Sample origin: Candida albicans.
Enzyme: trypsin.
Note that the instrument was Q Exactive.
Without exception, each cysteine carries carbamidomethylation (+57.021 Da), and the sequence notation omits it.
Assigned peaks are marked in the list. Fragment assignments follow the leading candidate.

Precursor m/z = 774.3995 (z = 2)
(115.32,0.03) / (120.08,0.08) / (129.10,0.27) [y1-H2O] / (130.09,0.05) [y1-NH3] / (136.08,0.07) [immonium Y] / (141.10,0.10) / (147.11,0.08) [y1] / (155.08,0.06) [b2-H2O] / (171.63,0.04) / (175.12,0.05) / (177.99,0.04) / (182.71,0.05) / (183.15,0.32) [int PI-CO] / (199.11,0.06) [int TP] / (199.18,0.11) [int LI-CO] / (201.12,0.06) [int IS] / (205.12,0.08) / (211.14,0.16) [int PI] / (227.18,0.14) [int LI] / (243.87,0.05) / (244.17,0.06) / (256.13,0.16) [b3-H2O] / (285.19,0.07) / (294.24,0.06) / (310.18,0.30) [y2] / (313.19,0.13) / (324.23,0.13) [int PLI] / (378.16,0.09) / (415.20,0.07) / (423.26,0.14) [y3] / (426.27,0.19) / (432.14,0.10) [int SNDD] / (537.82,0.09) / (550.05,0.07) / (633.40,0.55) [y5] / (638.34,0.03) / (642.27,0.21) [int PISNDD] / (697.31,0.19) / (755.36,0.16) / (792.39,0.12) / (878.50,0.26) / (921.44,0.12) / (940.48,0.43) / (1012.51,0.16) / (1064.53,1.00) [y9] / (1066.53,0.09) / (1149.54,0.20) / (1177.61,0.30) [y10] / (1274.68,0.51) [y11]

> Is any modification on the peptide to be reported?
No, none.

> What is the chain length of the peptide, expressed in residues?
Peptide length = 14 residues.

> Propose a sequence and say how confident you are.
ATTPISNDDPLIYK (0.99)

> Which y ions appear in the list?
y1, y2, y3, y5, y9, y10 and y11.

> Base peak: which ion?
m/z 1064.53 is labelled y9, which refers to the last 9 residues (SNDDPLIYK), charge 1+.